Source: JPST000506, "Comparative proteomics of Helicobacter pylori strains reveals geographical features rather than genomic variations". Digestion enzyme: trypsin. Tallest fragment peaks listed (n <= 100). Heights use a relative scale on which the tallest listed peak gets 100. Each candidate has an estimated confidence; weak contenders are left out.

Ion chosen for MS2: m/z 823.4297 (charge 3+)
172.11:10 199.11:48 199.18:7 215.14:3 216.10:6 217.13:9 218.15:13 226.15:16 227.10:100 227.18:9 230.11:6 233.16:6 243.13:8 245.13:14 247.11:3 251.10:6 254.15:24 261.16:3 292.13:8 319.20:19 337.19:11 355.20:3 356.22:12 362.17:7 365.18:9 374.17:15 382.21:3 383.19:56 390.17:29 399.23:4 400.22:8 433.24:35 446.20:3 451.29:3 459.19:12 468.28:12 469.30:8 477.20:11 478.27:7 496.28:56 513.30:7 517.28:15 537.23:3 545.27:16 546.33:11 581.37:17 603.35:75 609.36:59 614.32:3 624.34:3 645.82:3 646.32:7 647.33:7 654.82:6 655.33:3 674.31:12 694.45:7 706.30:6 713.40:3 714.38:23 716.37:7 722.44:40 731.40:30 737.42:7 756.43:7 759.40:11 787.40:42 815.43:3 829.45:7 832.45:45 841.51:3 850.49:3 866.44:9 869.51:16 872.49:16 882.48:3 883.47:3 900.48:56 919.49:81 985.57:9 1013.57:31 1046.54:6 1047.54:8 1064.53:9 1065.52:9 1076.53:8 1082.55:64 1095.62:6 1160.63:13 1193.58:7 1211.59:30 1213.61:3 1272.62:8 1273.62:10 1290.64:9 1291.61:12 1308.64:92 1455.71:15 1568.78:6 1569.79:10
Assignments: 218.15 is y2 +AK | 319.20 is y3 +T | 433.24 is y4 +N | 603.35 is y6 +GL | 731.40 is y7 +Q | 832.45 is y8 +T | 919.49 is y9 +S | 1082.55 is y10 +Y | 1211.59 is y11 +E | 1308.64 is y12 +P | 654.82 is y12(2+) | 1455.71 is y13 +F | 1568.78 is y14 +I | 292.13 is b3 +AGY | 446.20 is b5 +PG | 545.27 is b6 +V | 674.31 is b7 +E | 787.40 is b8 +L | 900.48 is b9 +I | 1013.57 is b10 +I | 1160.63 is b11 +F | 713.40 is y7-H2O | 714.38 is y7-NH3 | 815.43 is y8-NH3 | 1064.53 is y10-H2O | 1065.52 is y10-NH3 | 1193.58 is y11-H2O | 1290.64 is y12-H2O | 1291.61 is y12-NH3 | 645.82 is y12-H2O(2+) | 646.32 is y12-NH3(2+) | 882.48 is b9-H2O | 517.28 is a6 | 759.40 is a8 | 872.49 is a9 | 985.57 is a10 | 199.11 is PE-CO internal | 199.18 is LI-CO internal | 215.14 is EL-CO internal | 216.10 is NT internal | 217.13 is FP-CO internal | 227.10 is PE internal | 227.18 is LI internal | 230.11 is TQ internal | 233.16 is IF-CO internal | 243.13 is EL internal | 245.13 is FP internal | 251.10 is YS internal | 254.15 is PGV internal | 261.16 is IF internal | 356.22 is ELI internal | 374.17 is FPE internal | 383.19 is PGVE internal | 390.17 is PEY internal | 399.23 is GVEL internal | 400.22 is TQGL internal | 477.20 is PEYS internal | 496.28 is PGVEL internal | 537.23 is FPEY internal | 609.36 is PGVELI internal | 706.30 is PEYSTQ internal | 1569.79 is y14 13C
Shortlist:
  AGYPGVELIIFPEYSTQGLNTAK (almost certain, 99%)
Modified residues: none; Chemical formula: C114H174N26O35; Calculated mass: 2467.2635 Da; Share of listed intensity explained: 81%; Bond coverage: 17 of 22; Protein: Formamidase (amiF, O25836); Residues: 48-70; Organism: Helicobacter pylori